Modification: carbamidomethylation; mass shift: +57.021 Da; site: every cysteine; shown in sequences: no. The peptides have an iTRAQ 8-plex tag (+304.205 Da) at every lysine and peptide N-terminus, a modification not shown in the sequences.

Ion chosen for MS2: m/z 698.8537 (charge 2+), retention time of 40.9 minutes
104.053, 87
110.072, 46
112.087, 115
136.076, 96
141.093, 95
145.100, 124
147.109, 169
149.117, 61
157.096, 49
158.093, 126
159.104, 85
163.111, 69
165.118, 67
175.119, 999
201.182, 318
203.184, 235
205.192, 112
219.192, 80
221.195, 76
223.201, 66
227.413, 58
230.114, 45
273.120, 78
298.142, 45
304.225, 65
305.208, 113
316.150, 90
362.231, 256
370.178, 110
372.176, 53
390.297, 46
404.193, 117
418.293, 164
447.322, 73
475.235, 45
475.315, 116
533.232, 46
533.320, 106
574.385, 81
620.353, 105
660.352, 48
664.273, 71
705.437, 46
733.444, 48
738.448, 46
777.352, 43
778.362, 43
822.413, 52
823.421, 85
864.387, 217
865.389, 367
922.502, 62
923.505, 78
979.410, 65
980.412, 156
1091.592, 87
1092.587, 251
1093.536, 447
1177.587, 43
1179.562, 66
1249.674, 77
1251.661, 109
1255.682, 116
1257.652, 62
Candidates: {"IDSLMENDR": "very strong, 99%"}
Modifications: only the fixed ones
Elemental formula: C50[13C]7H97N16[15N]O21S
Error: -3.0 ppm
Intensity explained: 35%
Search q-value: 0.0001
Protein match: Clusterin (LOC102182127, A0A452E2Y0)
Position in protein: 153-161
Species: Capra hircus
Measured neutral mass: 1395.693 Da
Residues whose order the peaks leave open: N7-D8
Ion assignments:
104.053, 87 [immonium M]
110.072, 46 [?]
112.087, 115 [immonium R-NH3]
136.076, 96 [?]
141.093, 95 [?]
145.100, 124 [?]
147.109, 169 [?]
149.117, 61 [?]
157.096, 49 [?]
158.093, 126 [y1-NH3]
159.104, 85 [?]
163.111, 69 [?]
165.118, 67 [?]
175.119, 999 [y1]
201.182, 318 [?]
203.184, 235 [?]
205.192, 112 [?]
219.192, 80 [?]
221.195, 76 [?]
223.201, 66 [?]
227.413, 58 [?]
230.114, 45 [?]
273.120, 78 [y2-NH3]
298.142, 45 [int DSL-H2O]
304.225, 65 [?]
305.208, 113 [?]
316.150, 90 [int DSL]
362.231, 256 [?]
370.178, 110 [?]
372.176, 53 [?]
390.297, 46 [a1]
404.193, 117 [y3]
418.293, 164 [b1]
447.322, 73 [?]
475.235, 45 [?]
475.315, 116 [?]
533.232, 46 [y4]
533.320, 106 [b2]
574.385, 81 [?]
620.353, 105 [b3]
660.352, 48 [?]
664.273, 71 [y5]
705.437, 46 [?]
733.444, 48 [b4]
738.448, 46 [?]
777.352, 43 [y6]
778.362, 43 [y6 isotope]
822.413, 52 [?]
823.421, 85 [?]
864.387, 217 [y7]
865.389, 367 [?]
922.502, 62 [?]
923.505, 78 [?]
979.410, 65 [y8]
980.412, 156 [?]
1091.592, 87 [?]
1092.587, 251 [?]
1093.536, 447 [?]
1177.587, 43 [?]
1179.562, 66 [?]
1249.674, 77 [?]
1251.661, 109 [?]
1255.682, 116 [?]
1257.652, 62 [?]

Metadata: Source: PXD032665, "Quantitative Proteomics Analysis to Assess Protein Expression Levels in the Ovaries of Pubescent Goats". Organism: Capra hircus. Conditions of this sample: strain: Anhui white goat; material: ovary; itraq mix: prepubertal and pubertal ovaries. Protease for the digest: trypsin. Source instrument: Q Exactive HF.